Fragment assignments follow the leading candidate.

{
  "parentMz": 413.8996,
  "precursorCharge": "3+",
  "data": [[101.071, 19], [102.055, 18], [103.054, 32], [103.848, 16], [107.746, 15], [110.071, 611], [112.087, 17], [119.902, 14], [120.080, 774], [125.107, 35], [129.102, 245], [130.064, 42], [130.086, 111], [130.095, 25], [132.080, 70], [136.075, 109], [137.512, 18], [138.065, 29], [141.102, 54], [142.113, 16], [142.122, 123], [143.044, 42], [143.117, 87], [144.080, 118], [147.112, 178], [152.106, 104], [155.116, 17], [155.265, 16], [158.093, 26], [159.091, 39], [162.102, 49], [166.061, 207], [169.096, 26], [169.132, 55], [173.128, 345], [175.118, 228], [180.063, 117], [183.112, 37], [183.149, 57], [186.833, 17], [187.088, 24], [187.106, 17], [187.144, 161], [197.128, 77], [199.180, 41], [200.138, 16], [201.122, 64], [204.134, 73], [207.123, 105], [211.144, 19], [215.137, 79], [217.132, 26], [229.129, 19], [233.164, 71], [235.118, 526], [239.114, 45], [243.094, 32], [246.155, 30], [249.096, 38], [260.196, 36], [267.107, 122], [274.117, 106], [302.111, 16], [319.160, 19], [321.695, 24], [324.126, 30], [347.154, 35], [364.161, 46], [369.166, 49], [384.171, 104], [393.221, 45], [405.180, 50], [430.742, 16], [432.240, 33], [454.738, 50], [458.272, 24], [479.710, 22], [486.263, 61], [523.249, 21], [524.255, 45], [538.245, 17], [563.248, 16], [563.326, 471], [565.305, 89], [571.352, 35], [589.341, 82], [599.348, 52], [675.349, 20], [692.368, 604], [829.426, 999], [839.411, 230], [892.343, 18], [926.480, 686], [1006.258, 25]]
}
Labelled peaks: {"175.118": "y1", "246.155": "y2", "393.221": "y3", "563.326": "y5", "692.368": "y6", "829.426": "y7", "926.480": "y8", "215.137": "b2", "158.093": "y1-NH3", "229.129": "y2-NH3", "454.738": "y8-H2O(2+)", "197.128": "b2-H2O", "187.144": "a2", "173.128": "int TV-CO", "183.112": "int TV-H2O", "201.122": "int TV", "207.123": "int PH-CO", "235.118": "int PH", "239.114": "int HE-CO", "249.096": "int HE-H2O", "267.107": "int HE", "324.126": "int HEG", "364.161": "int PHE", "102.055": "imm. E", "110.071": "imm. H", "112.087": "imm. R-NH3", "120.080": "imm. F"}
Leading candidate: LTVPHEGLFAR (prob. 99%)
Formula: C57H90N16O15 | Theoretical neutral mass: 1238.6772 Da | Precursor error: -0.1 ppm | Precursor neutral mass: 1238.677 Da | Stretches of unproven order: L1-T2, G7-L8

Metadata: The digestion used trypsin. Spectrometer: Q Exactive. Where isotope peaks gave a fragment's charge, it was converted to its singly charged m/z.